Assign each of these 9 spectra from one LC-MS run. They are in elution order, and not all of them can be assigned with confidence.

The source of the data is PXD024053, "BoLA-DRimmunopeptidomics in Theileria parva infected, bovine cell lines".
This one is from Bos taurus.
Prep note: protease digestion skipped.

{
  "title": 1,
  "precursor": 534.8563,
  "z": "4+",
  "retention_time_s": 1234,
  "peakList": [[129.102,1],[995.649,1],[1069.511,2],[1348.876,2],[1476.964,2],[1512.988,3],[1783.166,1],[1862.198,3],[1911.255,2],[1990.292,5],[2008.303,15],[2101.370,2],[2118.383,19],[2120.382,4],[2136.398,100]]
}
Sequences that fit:
1. KPKAAKPKATKAKKAVSKKK | very likely
Share of listed intensity explained: 83%
Source protein: Histone H1.3 (H1-3, A7MAZ5)
Measured neutral mass: 2135.396 Da
Identified fragments:
mz,ion
129.10,y1-H2O
995.65,b19++
1348.88,b13
1476.96,b14
1512.99,y14
1783.17,y17
1862.20,b18
1911.26,y18
1990.29,b19
2008.30,y19
2136.40,prec

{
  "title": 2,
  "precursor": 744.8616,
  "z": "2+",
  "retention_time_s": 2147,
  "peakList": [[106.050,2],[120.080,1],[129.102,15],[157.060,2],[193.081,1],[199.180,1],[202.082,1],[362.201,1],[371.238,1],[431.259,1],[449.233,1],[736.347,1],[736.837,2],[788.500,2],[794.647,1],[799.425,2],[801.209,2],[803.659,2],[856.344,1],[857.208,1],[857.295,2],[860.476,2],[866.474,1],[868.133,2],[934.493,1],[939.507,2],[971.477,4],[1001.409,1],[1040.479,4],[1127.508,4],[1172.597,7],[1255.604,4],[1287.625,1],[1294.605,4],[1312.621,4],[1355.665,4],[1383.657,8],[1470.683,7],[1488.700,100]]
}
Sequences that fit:
1. NSDGSYRIFSKGAS | near certain
Share of listed intensity explained: 72%
Measured neutral mass: 1487.709 Da
Identified fragments:
mz,ion
106.05,y1
120.08,Imm-F
202.08,b2
362.20,y4
449.23,y5
736.35,prec-NH3++
1040.48,b9
1127.51,b10
1172.60,y11
1255.60,b11
1287.63,y12
1294.61,b12-H2O
1312.62,b12
1355.67,a13
1383.66,b13
1488.70,prec

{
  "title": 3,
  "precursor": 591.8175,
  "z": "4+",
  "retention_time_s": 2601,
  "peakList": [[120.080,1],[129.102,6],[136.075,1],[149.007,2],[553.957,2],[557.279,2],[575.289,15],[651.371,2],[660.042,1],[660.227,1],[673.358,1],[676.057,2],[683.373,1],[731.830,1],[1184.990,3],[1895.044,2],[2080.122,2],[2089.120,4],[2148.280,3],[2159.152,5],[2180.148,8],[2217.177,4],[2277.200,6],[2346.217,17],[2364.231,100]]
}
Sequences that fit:
1. SPTKREPALQRVGVFLDHGAGE | toss-up
Measured neutral mass: 2363.241 Da
Identified fragments:
mz,ion
120.08,Imm-F
1895.04,b17
2089.12,b19
2180.15,y20
2217.18,b21
2277.20,y21
2364.23,prec

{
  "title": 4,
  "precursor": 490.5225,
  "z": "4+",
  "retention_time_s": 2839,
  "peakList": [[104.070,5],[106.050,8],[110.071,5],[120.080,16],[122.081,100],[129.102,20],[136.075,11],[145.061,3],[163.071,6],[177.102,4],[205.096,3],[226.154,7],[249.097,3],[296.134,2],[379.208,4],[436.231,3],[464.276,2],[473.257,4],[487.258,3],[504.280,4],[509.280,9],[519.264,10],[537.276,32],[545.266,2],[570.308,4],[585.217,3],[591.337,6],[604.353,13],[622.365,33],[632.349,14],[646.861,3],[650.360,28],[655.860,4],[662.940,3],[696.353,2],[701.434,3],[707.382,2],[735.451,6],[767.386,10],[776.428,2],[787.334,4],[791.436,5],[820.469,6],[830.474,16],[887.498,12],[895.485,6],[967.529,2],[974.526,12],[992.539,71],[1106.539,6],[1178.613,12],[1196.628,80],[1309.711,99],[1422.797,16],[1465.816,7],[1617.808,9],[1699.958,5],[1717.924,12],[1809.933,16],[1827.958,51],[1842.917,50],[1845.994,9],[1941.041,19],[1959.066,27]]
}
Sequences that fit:
1. LQHGTILGFPKAKIYEGS | near certain
Share of listed intensity explained: 65%
Source protein: Glutamate dehydrogenase 1, mitochondrial (GLUD1, P00366)
Measured neutral mass: 1958.061 Da
Identified fragments:
mz,ion
106.05,y1
110.07,Imm-H
120.08,Imm-F
136.08,Imm-Y
145.06,y2-H2O
163.07,y2
177.10,GF-CO internal
205.10,GF internal
226.15,PK internal
296.13,HGT internal
379.21,b3
436.23,b4
509.28,a5
519.26,b5-H2O
537.28,b5
570.31,y10++
622.37,a6
632.35,b6-H2O
650.36,b6
696.35,y6
701.43,PKAKIY internal
767.39,y7
820.47,b8
895.49,y8
967.53,b9
974.53,y9-H2O
992.54,y9
1178.61,y11-H2O
1196.63,y11
1309.71,y12
1422.80,y13
1717.92,y16
1827.96,y17-H2O
1845.99,y17
1959.07,prec

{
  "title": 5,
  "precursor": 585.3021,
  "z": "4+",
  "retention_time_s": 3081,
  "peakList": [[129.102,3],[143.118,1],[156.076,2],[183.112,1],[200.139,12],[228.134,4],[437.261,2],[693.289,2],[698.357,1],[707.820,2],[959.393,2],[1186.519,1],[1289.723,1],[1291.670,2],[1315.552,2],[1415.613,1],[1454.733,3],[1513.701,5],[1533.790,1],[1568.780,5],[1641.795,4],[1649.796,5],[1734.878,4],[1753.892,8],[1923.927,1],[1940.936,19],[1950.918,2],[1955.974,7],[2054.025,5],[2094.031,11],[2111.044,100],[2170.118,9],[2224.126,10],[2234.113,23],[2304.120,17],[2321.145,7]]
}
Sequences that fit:
1. NLGLGEIKVVEINHEDLGHDH | near certain
Share of listed intensity explained: 64%
Source protein: Solute carrier family 39 member 10 (SLC39A10, F1MM82)
Measured neutral mass: 2337.179 Da
Identified fragments:
mz,ion
156.08,y1
200.14,a2
228.13,b2
693.29,y6
707.82,y12++
959.39,y8
1186.52,y10
1315.55,y11
1513.70,y13
1641.80,y14
1923.93,y17-NH3
1940.94,y17
2054.03,y18
2094.03,y19-NH3
2111.04,y19
2224.13,y20

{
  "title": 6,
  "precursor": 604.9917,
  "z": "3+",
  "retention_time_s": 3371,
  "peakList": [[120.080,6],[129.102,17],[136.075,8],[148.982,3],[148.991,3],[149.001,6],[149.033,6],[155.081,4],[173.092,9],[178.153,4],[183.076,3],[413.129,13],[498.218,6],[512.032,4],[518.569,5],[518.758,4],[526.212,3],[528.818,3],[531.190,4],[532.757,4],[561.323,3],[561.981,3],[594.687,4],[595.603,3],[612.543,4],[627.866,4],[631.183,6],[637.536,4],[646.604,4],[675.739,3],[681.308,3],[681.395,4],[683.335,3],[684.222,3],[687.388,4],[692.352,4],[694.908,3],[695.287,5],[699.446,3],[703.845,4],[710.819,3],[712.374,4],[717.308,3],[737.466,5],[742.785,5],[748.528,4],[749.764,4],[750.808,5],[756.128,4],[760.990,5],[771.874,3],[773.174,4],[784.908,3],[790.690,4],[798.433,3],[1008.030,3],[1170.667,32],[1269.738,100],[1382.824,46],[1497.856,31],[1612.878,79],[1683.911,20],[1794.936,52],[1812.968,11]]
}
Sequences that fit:
1. EADDIVNWLKKRTGPA | very likely
Share of listed intensity explained: 56%
Source protein: Protein disulfide-isomerase (P4HB, P05307)
Measured neutral mass: 1811.953 Da
Identified fragments:
mz,ion
155.08,GP internal
173.09,a2
183.08,b2-H2O
413.13,b4-H2O
526.21,b5-H2O
528.82,y9++
798.43,y14-NH3++
1170.67,y10
1269.74,y11
1382.82,y12
1497.86,y13
1612.88,y14
1683.91,y15

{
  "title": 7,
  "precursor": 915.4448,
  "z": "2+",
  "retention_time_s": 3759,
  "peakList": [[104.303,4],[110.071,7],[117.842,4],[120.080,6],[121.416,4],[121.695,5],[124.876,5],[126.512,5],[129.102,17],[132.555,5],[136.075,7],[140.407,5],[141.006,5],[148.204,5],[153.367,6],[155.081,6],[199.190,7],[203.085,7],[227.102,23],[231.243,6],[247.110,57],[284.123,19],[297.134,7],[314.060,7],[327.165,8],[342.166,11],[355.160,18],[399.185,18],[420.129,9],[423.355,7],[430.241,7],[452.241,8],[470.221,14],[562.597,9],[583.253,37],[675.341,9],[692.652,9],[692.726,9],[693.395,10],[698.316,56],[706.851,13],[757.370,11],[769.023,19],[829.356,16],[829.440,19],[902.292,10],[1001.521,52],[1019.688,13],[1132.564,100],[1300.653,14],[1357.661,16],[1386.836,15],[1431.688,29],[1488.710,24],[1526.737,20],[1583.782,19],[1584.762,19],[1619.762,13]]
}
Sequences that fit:
1. MATPMLM[+15.9949]RALPMAGPEP | toss-up
2. MATPM[+15.9949]LMRALPMAGPEP | long shot
The peaks do not settle the modification site.
Measured neutral mass: 1828.875 Da
Identified fragments, assuming the first:
mz,ion
203.09,b2
227.10,y2-H2O
284.12,GPE internal
342.17,y3
355.16,AGPE internal
399.19,y4
470.22,y5
583.25,y6-H2O
698.32,y7
1132.56,b10
1431.69,b13
1488.71,b14
1526.74,y14

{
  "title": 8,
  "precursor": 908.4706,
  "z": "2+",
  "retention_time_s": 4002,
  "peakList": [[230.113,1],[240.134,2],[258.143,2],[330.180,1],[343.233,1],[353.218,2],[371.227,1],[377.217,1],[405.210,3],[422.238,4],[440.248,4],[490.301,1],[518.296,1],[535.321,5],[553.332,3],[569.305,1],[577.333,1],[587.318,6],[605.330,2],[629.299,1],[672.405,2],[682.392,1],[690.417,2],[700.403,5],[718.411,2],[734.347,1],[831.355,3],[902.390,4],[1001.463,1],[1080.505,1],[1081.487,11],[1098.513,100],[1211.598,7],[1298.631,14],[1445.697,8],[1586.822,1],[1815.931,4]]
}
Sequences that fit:
1. IGSLFSIPVASDRDAGPN | near certain
Share of listed intensity explained: 87%
Source protein: Protocadherin 1 (PCDH1, A0AAA9SN71)
Measured neutral mass: 1814.927 Da
Identified fragments:
mz,ion
230.11,y2
240.13,b3-H2O
258.14,b3
343.23,a4
353.22,b4-H2O
371.23,b4
405.21,GSLF internal
490.30,a5
518.30,b5
577.33,a6
587.32,b6-H2O
605.33,b6
629.30,y6
690.42,a7
700.40,b7-H2O
718.41,b7
831.36,y8
902.39,y9
1001.46,y10
1080.51,y11-H2O
1081.49,y11-NH3
1098.51,y11
1211.60,y12
1298.63,y13
1445.70,y14
1586.82,b16

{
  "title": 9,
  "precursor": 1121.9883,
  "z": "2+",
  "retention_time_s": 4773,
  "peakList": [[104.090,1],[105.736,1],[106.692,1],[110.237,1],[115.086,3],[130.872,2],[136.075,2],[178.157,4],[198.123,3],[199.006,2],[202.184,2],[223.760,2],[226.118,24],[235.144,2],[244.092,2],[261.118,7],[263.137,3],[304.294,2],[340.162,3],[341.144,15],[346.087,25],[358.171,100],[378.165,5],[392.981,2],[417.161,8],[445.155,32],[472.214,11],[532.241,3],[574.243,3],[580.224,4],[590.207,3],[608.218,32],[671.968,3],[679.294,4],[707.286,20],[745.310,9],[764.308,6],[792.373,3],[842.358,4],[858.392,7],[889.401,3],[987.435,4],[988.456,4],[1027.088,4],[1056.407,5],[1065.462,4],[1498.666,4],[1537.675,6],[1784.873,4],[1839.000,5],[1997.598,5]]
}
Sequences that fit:
1. DDDVYVGYESLELADSNPQN | near certain
Share of listed intensity explained: 82%
Source protein: Heat shock 70 kDa protein 13 (HSPA13, Q2TBX4)
Measured neutral mass: 2241.962 Da
Identified fragments:
mz,ion
136.08,Imm-Y
198.12,PQ-CO internal
226.12,PQ internal
235.14,VY-CO internal
244.09,y2-NH3
261.12,y2
263.14,VY internal
340.16,y3-H2O
341.14,y3-NH3
346.09,b3
358.17,y3
378.17,DVY internal
417.16,a4
445.16,b4
472.21,y4
580.22,a5
590.21,b5-H2O
608.22,b5
679.29,a6
707.29,b6
745.31,y7
764.31,b7
858.39,y8
987.44,y9
1056.41,b9
1498.67,b13